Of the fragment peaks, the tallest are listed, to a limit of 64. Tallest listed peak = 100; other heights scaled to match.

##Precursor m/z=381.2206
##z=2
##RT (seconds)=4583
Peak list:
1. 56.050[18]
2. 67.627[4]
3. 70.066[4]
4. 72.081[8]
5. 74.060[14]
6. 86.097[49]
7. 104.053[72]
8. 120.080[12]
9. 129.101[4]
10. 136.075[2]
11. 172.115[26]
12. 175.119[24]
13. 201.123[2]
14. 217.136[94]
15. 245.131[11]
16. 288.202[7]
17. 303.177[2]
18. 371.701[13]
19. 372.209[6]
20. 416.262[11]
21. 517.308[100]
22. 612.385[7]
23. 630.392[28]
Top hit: MLAASIR, tentative, 45%; alternatively MLAASLR, tentative, 45%
I/L variants: identical fragment masses.
Annotation (first sequence):
m/z 175.119: y1+
m/z 288.202: y2+
m/z 517.308: y5+
m/z 630.392: y6+
m/z 245.131: b2+
m/z 612.385: y6-H2O+
m/z 217.136: a2+
m/z 201.123: SI internal
m/z 86.097: imm(L/I)
m/z 104.053: imm(M)

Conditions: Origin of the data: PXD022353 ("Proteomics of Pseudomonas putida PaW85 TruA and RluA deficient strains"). The biological source of the sample is Pseudomonas putida KT2440. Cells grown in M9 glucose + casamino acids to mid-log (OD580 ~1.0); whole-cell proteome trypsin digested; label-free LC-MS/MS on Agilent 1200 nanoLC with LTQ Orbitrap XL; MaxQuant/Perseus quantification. Recorded for this sample: strain: PaW85 (KT2440 isogenic); material: whole cells; genotype: wild type; medium: M9 glucose + casamino acids; time: mid-log phase. Protein digestion was performed with trypsin. The mass spectrometer was LTQ Orbitrap XL.